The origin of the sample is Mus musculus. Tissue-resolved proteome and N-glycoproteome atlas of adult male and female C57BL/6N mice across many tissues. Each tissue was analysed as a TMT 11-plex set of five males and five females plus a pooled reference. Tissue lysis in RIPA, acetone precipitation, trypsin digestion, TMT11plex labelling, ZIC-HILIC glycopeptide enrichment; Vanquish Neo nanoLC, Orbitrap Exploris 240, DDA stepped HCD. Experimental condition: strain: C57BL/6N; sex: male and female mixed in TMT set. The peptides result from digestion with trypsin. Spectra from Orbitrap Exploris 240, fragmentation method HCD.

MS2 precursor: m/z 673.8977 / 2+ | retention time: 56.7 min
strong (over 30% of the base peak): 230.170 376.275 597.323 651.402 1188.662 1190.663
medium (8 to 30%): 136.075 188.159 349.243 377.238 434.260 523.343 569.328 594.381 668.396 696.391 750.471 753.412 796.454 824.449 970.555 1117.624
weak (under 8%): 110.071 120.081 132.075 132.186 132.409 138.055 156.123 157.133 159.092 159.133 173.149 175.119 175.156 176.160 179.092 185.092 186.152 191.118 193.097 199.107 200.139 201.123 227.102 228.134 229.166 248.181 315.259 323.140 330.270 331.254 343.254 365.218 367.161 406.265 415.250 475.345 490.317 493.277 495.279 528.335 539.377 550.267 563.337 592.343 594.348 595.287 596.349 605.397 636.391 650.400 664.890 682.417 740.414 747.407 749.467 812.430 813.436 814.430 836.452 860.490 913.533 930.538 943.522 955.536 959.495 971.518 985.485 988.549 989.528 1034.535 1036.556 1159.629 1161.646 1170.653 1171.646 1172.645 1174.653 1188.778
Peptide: (tmt)-FGYVGAFK(tmt) (99%)
Precursor error: +0.6 ppm | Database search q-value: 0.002 | Measured neutral mass: 1345.781 Da
Fragment annotation: 120.081 -> F immonium; 136.075 -> Y immonium; 228.134 -> int(VGA); 230.170 -> intact tag; 349.243 -> a1; 376.275 -> y1; 377.238 -> b1; 406.265 -> a2; 434.260 -> b2; 523.343 -> y2; 569.328 -> a3; 594.381 -> y3; 597.323 -> b3; 651.402 -> y4; 664.890 -> parent-H2O++; 668.396 -> a4; 696.391 -> b4; 750.471 -> y5; 753.412 -> b5; 796.454 -> a6; 824.449 -> b6; 913.533 -> y6; 943.522 -> a7; 970.555 -> y7; 971.518 -> b7